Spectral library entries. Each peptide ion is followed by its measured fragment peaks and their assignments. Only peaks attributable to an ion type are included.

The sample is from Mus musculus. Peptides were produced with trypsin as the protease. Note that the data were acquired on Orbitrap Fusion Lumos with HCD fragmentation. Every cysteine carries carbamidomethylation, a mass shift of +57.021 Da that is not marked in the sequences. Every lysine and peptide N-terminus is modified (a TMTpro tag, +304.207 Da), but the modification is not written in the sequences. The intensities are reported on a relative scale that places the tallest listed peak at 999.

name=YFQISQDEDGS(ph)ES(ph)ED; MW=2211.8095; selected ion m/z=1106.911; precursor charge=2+
#	m/z	rel_int	ion
1	120.081	30	Imm-F
2	216.098	34	internal SQ
3	245.077	72	y2-H2O
4	276.134	31	internal FQ
5	305.214	124	tag ion
6	331.125	43	internal SQD
7	332.109	95	y3-H3PO4
8	440.283	195	a1
9	468.278	533	b1
10	587.350	94	a2
11	615.346	434	b2
12	685.171	25	y6-H3PO4
13	715.409	193	a3
14	743.404	999	b3
15	800.197	28	y7-H3PO4
16	828.493	146	a4
17	856.488	451	b4
18	915.523	30	a5
19	925.508	78	b5-H2O
20	943.519	160	b5
21	1043.582	24	a6
22	1053.566	58	b6-H2O
23	1071.577	81	b6
24	1169.578	34	b7-NH3
25	1186.603	187	b7
26	1287.652	23	a8
27	1315.646	87	b8
28	1430.672	28	b9
Assignment confidence: 99%